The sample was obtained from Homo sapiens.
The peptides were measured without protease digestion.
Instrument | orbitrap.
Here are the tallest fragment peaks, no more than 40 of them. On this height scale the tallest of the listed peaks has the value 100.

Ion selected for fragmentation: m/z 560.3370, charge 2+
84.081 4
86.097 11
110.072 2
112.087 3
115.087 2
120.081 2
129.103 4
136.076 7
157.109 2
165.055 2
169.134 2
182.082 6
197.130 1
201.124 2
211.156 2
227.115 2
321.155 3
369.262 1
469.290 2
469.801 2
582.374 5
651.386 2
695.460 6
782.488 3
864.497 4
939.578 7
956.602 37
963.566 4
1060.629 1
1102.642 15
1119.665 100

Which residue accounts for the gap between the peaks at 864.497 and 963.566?
The gap comes to 99.069. The residue that fits is valine (V), residue mass 99.068.

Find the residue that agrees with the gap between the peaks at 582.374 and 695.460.
Between the peaks lies a gap of 113.086, matching leucine or isoleucine (L/I), for which the residue mass is 113.084.

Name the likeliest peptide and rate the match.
{"RVNVLLSRY": "99%"}

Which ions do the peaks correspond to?
precursor 1119.665 | immonium L/I 86.097 | immonium Y 136.076 | y1 182.082 | b6 695.460 | b5 582.374 | y7 864.497 | y8 963.566 | b7 782.488 | y2-NH3 321.155 | immonium R-NH3 112.087 | b8 2+ 469.801 | b4 469.290 | y5 651.386